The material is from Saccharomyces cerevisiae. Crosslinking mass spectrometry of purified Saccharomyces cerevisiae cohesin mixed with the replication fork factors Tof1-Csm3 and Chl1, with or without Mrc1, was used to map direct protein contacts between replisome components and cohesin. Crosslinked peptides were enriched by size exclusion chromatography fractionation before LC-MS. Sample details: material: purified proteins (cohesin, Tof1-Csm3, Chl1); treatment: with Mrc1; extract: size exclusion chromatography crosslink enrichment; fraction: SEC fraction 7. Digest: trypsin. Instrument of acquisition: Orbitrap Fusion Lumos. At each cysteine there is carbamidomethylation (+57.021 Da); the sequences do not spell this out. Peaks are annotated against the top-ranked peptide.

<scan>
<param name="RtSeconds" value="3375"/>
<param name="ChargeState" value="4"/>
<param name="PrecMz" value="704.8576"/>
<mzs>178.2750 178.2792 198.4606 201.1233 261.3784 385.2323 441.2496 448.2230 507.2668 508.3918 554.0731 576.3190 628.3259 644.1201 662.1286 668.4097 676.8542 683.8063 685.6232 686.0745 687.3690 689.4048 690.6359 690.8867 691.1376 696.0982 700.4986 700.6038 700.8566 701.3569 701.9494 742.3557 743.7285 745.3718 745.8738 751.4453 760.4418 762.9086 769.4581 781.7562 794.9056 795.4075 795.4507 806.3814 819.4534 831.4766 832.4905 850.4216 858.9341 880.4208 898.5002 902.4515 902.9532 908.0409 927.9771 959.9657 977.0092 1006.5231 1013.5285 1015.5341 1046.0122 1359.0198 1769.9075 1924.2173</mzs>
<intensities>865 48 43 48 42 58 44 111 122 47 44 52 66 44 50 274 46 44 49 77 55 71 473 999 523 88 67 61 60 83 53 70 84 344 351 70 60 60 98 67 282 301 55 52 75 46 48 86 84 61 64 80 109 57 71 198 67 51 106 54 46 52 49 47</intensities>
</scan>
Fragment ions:
448.2230,y4
576.3190,y5
689.4048,y6
760.4418,y7
831.4766,y8
745.3718,y13^2
794.9056,y14^2
858.9341,y15^2
902.4515,y16^2
959.9657,y17^2
668.4097,b6
769.4581,b7
385.2323,b7^2
898.5002,b8
1013.5285,b9
507.2668,b9^2
762.9086,y14-64^2
850.4216,y15-17^2
751.4453,b7-18
806.3814,b14-17^2
700.6038,precursor-17^4
700.8566,precursor-17^4 M+1
745.8738,y13^2 M+1
795.4075,y14^2 M+1
902.9532,y16^2 M+1
Rank 1: LRDLGITEDSQVDWDELAALKPGM(ox)K
Estimated confidence: 0.95
Chemical formula: C122H198N32O42S
Error: -1.7 ppm
Share of listed intensity explained: 40%
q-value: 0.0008
Protein: DNA-binding protein REB1 (REB1, P21538)